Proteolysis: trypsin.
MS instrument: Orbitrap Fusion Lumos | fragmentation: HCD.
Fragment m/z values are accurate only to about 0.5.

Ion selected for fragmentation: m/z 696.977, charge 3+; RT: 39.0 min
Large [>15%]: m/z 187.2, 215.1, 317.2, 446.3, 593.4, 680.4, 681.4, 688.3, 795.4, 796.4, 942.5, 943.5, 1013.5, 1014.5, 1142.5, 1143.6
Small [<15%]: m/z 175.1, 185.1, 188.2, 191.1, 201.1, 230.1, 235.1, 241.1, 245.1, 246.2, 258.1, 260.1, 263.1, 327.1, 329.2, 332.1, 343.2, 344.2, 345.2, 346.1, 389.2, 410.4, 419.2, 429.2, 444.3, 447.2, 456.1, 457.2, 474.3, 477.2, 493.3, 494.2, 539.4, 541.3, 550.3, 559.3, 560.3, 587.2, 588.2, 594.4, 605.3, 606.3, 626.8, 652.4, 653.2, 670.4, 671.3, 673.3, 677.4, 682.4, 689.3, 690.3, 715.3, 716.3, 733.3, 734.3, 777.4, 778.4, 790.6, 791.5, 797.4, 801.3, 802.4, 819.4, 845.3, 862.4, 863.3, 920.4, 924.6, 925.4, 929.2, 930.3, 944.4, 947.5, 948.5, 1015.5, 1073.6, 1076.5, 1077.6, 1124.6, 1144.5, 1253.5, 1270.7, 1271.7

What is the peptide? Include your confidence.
{"TIQTDEMQEAFDSFEAAR": "very high"}

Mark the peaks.
175.1: y1; 187.2: a2; 215.1: b2; 317.2: y3; 343.2: b3; 429.2: y4-NH3; 444.3: b4; 446.3: y4; 447.2: y4 13C; 474.3: b8^2; 541.3: b5-H2O; 559.3: b5; 593.4: y5; 594.4: y5 13C; 670.4: b6-H2O; 680.4: y6; 681.4: y6 13C; 688.3: b6; 689.3: b6 13C; 777.4: y7-H2O; 795.4: y7; 796.4: y7 13C; 801.3: b7-H2O; 819.4: b7; 942.5: y8; 943.5: y8 13C; 947.5: b8; 948.5: b8 13C; 1013.5: y9; 1014.5: y9 13C; 1076.5: b9; 1077.6: b9 13C; 1124.6: y10-H2O; 1142.5: y10; 1143.6: y10 13C; 1270.7: y11; 1271.7: y11 13C

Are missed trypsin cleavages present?
Count: 0.